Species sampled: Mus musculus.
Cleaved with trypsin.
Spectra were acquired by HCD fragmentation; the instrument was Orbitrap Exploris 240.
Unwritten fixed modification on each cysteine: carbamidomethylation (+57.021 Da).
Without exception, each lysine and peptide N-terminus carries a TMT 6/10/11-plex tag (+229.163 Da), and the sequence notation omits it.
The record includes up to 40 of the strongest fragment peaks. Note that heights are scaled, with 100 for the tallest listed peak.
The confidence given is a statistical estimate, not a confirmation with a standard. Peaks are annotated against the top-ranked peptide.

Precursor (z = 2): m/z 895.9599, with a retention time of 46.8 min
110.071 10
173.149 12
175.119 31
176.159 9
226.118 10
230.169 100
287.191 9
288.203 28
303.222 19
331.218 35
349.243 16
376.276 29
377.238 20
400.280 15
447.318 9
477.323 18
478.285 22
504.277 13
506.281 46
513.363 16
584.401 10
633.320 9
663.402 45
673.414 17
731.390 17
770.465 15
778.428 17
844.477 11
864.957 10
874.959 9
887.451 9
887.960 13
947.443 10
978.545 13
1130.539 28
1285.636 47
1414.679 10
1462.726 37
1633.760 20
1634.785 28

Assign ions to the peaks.
ion	m/z
y1+ +R	175.119
y2+ +I	288.203
y4+ +SE	504.277
y5+ +E	633.320
y8+ +NAE	947.443
y11+ +PQI	1285.636
y12+ +E	1414.679
b1+ +F	377.238
b2+ +E	506.281
b4+ +PQ	731.390
b5+ +I	844.477
a1+	349.243
a2+	478.285
prec-NH3++	887.451
cleaved tag	230.169
prec-NH3++ isotope	887.960

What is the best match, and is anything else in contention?
FEPQINAEESEIR 0.99

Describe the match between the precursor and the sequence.
The m/z calculates to 895.9597, so the error is +0.2 ppm.

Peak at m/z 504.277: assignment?
The peak at m/z 504.277 is assigned to y4+, which represents the last 4 residues (SEIR), charge 1+.